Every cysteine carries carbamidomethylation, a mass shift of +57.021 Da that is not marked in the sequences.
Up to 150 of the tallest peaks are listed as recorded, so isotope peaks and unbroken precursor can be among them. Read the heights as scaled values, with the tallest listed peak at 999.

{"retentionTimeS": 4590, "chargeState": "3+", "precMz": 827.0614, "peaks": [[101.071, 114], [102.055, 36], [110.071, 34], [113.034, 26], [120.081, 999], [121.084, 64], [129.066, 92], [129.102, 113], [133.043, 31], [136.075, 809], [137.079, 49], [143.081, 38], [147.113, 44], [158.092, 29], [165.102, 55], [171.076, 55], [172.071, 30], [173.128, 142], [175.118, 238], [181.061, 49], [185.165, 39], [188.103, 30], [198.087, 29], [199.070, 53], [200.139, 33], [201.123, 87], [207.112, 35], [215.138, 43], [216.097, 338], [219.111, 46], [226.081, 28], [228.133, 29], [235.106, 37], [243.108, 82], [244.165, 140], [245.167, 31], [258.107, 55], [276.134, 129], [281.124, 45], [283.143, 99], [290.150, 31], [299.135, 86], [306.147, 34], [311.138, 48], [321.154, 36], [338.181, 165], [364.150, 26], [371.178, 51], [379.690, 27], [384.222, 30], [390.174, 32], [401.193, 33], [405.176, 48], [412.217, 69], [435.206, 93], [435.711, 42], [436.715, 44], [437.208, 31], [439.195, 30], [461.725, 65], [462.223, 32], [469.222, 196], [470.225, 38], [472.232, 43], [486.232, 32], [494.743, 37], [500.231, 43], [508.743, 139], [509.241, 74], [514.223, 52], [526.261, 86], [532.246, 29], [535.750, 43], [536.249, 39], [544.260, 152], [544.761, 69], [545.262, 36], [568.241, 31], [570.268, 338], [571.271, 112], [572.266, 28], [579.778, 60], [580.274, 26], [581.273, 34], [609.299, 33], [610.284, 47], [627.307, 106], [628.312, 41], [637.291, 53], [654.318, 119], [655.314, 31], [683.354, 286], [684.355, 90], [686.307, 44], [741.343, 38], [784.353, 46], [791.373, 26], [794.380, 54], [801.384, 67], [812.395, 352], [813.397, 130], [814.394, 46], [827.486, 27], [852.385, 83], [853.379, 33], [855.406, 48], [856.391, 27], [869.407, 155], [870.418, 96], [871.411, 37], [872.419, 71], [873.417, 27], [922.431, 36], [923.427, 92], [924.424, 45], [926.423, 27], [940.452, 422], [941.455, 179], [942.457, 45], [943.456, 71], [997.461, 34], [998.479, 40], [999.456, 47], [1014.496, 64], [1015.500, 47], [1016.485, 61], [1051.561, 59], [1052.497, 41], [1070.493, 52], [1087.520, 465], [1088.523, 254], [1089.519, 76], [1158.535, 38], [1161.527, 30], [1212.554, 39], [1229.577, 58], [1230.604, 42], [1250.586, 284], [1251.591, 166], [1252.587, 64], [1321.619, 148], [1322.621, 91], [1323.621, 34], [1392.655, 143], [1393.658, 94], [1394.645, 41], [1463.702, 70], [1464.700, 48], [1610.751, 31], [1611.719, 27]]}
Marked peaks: y1 at 175.118 | y2 at 338.181 | y3 at 469.222 | y4 at 570.268 | y5 at 683.354 | y6 at 812.395 | y7 at 940.452 | y8^2+ at 544.260 | y9 at 1250.586 | y10 at 1321.619 | y12 at 1463.702 | y13 at 1610.751 | b2 at 216.097 | b5 at 514.223 | b6 at 627.307 | b7 at 741.343 | b8 at 869.407 | b9 at 1016.485 | b10 at 1087.520 | b11 at 1158.535 | b12 at 1229.577 | b13 at 1392.655 | y1-NH3 at 158.092 | y2-NH3 at 321.154 | y6-H2O at 794.380 | y7-H2O at 922.431 | y7-NH3 at 923.427 | y7-H2O^2+ at 461.725 | y8-NH3^2+ at 535.750 | b2-H2O at 198.087 | b2-NH3 at 199.070 | b6-H2O at 609.299 | b6-NH3 at 610.284 | b8-NH3 at 852.385 | b9-H2O at 998.479 | b9-NH3 at 999.456 | b10-NH3 at 1070.493 | b12-NH3 at 1212.554 | a2 at 188.103 | a5 at 486.232 | internal-AA at 143.081 | internal-NI-CO at 200.139 | internal-AY-CO at 207.112 | internal-LT at 215.138 | internal-FA at 219.111 | internal-NI at 228.133 | internal-AY at 235.106 | internal-NQ at 243.108 | internal-QE at 258.107 | internal-QF at 276.134 | internal-NPS-H2O at 281.124 | internal-YF-CO at 283.143 | internal-FAA at 290.150 | internal-NPS at 299.135 | internal-YF at 311.138 | internal-NQF at 390.174 | internal-FQE at 405.176 | internal-PSNI at 412.217 | internal-YFQ at 439.195 | internal-LTMY at 509.241 | internal-PSNIN at 526.261 | internal-YFQE at 568.241 | internal-PSNINQ at 654.318 | imm Q at 101.071 | imm E at 102.055 | imm F at 120.081 | imm Y at 136.075 | imm F isotope at 121.084 | imm Y isotope at 137.079 | y7-H2O^2+ isotope at 462.223 | y3 isotope at 470.225 | y8-NH3^2+ isotope at 536.249 | y8^2+ isotope at 544.761 | y8^2+ 2nd isotope at 545.262 | y4 isotope at 571.271 | b6 isotope at 628.312 | y5 isotope at 684.355 | y6 isotope at 813.397 | y6 2nd isotope at 814.394 | b8 isotope at 870.418 | y7-NH3 isotope at 924.424 | y7 isotope at 941.455 | y7 2nd isotope at 942.457 | b10 isotope at 1088.523 | b10 2nd isotope at 1089.519 | y9 isotope at 1251.591 | y9 2nd isotope at 1252.587 | y10 isotope at 1322.621 | y10 2nd isotope at 1323.621 | b13 isotope at 1393.658 | y12 isotope at 1464.700
Possible sequences:
1) TNPSNINQFAAAYFQELTMYR | 0.99
Mods: none
Molecular formula: C111H163N29O34S
Calculated mass: 2478.1638 Da
Error: -0.6 ppm
Matched intensity: 78%
Cleavages seen: 17 of 20
Protein: Calcium-binding tyrosine phosphorylation-regulated protein (CABYR, O75952)
Residues: 28-48
Neutral mass: 2478.162 Da
Stretches of unproven order: T1-N2, P3-N5

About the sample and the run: The sample is from Homo sapiens. Conditions of this sample: material: ejaculated spermatozoa. Proteins were subjected to digestion with trypsin. Fragmentation: HCD.